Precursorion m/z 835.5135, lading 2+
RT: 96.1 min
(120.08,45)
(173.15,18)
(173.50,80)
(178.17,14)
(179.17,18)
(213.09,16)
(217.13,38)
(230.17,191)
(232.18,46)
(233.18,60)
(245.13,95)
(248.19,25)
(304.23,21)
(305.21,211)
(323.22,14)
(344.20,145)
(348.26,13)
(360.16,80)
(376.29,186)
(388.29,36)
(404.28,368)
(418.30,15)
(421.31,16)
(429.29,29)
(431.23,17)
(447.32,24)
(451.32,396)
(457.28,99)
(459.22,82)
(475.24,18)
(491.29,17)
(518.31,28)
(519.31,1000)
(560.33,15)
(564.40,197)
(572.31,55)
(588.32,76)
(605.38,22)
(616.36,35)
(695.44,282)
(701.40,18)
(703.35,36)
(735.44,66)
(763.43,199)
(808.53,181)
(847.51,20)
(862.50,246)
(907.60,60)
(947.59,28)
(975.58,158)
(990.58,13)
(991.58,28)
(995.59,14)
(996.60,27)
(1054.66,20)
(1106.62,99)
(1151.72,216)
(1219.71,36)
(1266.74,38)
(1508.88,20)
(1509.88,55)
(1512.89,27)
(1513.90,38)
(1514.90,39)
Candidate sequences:
1) [TMTpro]-VDPFVIMIK[TMTpro] (0.99)
Elemental formula: C67[13C]14H134N12[15N]4O18S | Matched intensity: 81% | Backbone bonds with an ion: 8 of 8 | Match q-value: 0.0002 | Observed mass: 1669.012 Da
Fragment annotation:
(120.08,45) (Imm-F)
(173.15,18) (unassigned)
(173.50,80) (unassigned)
(178.17,14) (unassigned)
(179.17,18) (unassigned)
(213.09,16) (internal-DP)
(217.13,38) (internal-PF-CO)
(230.17,191) (unassigned)
(232.18,46) (unassigned)
(233.18,60) (unassigned)
(245.13,95) (internal-PF)
(248.19,25) (unassigned)
(304.23,21) (unassigned)
(305.21,211) (intact tag)
(323.22,14) (unassigned)
(344.20,145) (internal-PFV)
(348.26,13) (unassigned)
(360.16,80) (internal-DPF)
(376.29,186) (a1)
(388.29,36) (unassigned)
(404.28,368) (b1)
(418.30,15) (unassigned)
(421.31,16) (unassigned)
(429.29,29) (unassigned)
(431.23,17) (unassigned)
(447.32,24) (unassigned)
(451.32,396) (y1)
(457.28,99) (internal-PFVI)
(459.22,82) (internal-DPFV)
(475.24,18) (unassigned)
(491.29,17) (unassigned)
(518.31,28) (unassigned)
(519.31,1000) (b2)
(560.33,15) (unassigned)
(564.40,197) (y2)
(572.31,55) (unassigned)
(588.32,76) (internal-PFVIM)
(605.38,22) (unassigned)
(616.36,35) (b3)
(695.44,282) (y3)
(701.40,18) (internal-PFVIMI)
(703.35,36) (unassigned)
(735.44,66) (a4)
(763.43,199) (b4)
(808.53,181) (y4)
(847.51,20) (unassigned)
(862.50,246) (b5)
(907.60,60) (y5)
(947.59,28) (a6)
(975.58,158) (b6)
(990.58,13) (unassigned)
(991.58,28) (unassigned)
(995.59,14) (unassigned)
(996.60,27) (unassigned)
(1054.66,20) (y6)
(1106.62,99) (b7)
(1151.72,216) (y7)
(1219.71,36) (b8)
(1266.74,38) (y8)
(1508.88,20) (unassigned)
(1509.88,55) (unassigned)
(1512.89,27) (unassigned)
(1513.90,38) (unassigned)
(1514.90,39) (unassigned)

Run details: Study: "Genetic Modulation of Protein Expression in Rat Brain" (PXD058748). Species sampled: Rattus norvegicus. Recorded for this sample: material: whole brain. Protease: trypsin. Instrument used: Orbitrap Fusion. Fragmentation used: HCD.